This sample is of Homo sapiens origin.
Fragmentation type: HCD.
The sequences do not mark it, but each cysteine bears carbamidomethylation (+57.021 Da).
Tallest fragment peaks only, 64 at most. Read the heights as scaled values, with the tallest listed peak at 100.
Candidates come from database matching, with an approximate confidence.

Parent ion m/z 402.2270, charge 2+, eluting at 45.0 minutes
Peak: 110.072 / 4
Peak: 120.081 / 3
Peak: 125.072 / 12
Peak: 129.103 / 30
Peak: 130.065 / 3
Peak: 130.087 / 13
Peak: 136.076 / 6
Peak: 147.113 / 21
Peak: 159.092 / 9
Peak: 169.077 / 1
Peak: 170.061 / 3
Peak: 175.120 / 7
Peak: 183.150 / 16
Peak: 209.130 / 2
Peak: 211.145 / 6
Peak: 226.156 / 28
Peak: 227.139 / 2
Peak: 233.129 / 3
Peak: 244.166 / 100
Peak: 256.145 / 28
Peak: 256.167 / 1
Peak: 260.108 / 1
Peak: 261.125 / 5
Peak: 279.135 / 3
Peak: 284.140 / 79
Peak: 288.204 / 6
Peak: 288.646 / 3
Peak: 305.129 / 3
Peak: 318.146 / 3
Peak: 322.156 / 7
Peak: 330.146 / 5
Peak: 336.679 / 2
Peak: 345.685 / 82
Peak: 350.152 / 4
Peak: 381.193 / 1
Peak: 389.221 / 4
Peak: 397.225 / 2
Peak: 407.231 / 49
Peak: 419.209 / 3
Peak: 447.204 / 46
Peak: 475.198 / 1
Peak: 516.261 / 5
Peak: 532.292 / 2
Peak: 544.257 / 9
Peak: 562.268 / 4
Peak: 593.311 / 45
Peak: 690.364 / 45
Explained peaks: y1-H2O = 129.103 | y1-NH3 = 130.087 | immonium Y = 136.076 | y1 = 147.113 | immonium W = 159.092 | a2 = 183.150 | b2 = 211.145 | y2-H2O = 226.156 | y2-NH3 = 227.139 | int. YP-CO = 233.129 | y2 = 244.166 | int. PW-CO = 256.145 | int. YP = 261.125 | int. PW = 284.140 | y4-NH3++ = 288.646 | int. WY-CO = 322.156 | y5++ = 345.685 | int. WY = 350.152 | y3-H2O = 389.221 | b3 = 397.225 | y3 = 407.231 | int. PWY = 447.204 | int. PWYP = 544.257 | y4 = 593.311 | y5 = 690.364
Candidates, best first: {"LPWYPK": "99%"}
PTMs: none
Elemental formula: C42H58N8O8
Calculated mass: 802.4378 Da
Share of listed intensity explained: 90%
Bond coverage: 5 of 5
Protein match: THO complex subunit 2 (THOC2, Q8NI27)
Position in protein: 1131-1136
Protein's organism: Homo sapiens
Precursor neutral mass: 802.439 Da